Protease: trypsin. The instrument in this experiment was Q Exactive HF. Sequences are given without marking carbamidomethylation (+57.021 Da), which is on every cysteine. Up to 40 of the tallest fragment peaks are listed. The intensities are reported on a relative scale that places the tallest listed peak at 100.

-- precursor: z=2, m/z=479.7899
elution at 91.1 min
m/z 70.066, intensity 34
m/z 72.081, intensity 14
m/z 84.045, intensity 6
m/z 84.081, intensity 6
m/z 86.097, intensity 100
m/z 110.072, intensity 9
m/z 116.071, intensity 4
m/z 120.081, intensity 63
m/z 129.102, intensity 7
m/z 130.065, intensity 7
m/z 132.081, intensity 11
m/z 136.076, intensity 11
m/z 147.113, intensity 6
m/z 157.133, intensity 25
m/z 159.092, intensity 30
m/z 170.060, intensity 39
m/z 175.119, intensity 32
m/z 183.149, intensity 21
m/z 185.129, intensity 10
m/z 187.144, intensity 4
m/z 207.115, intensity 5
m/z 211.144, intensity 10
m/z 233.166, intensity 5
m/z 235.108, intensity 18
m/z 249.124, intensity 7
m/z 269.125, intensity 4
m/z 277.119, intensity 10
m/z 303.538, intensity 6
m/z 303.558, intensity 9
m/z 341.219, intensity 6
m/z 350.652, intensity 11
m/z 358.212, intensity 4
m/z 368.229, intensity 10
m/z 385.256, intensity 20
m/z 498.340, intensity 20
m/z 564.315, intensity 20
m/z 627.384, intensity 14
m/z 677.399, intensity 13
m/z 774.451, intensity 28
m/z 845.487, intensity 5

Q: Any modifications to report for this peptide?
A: No, nothing to report.

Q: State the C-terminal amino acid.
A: Arginine, symbol R.

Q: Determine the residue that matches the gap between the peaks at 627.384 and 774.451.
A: The gap amounts to 147.067; the matching residue is phenylalanine (F) at residue mass 147.068.

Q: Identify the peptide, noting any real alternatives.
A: LAFEIPLR (0.99)

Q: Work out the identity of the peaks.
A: 86.097 [imm(L/I)] | 120.081 [imm(F)] | 70.066 [imm(P)] | 175.119 [y1] | 774.451 [y6] | 157.133 [a2] | 183.149 [int IP-CO] | 498.340 [y4] | 385.256 [y3] | 627.384 [y5] | 277.119 [int FE] | 185.129 [b2] | 211.144 [int IP] | 368.229 [y3-NH3] | 249.124 [int FE-CO] | 84.045 [imm(E-H2O)] | 845.487 [y7]